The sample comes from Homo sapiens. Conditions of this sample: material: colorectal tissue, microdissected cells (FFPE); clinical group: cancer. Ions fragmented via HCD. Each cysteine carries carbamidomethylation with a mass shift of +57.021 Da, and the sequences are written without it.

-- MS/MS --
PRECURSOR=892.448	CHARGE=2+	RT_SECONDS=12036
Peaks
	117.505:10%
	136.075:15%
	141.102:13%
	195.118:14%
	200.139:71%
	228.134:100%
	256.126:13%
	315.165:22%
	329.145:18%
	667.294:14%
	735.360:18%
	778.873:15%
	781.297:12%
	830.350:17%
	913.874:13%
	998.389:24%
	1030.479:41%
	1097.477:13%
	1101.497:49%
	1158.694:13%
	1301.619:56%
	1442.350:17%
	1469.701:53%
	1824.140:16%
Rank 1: NISPASLASLYEEDFK, probable, 90%
Modifications: none
Calculated monoisotopic mass: 1782.8676 Da
Cleavages seen: 7 of 15
Source protein: Probable cysteine--tRNA ligase, mitochondrial (CARS2, Q9HA77)
Marked peaks: b2 at 228.134, a2 at 200.139, y11 at 1301.619, y13 at 1469.701, y9 at 1101.497, y8 at 1030.479, b3 at 315.165, y13²⁺ at 735.360, y6 at 830.350, y14²⁺ at 778.873, imm Y at 136.075, y5 at 667.294, internal-SPA at 256.126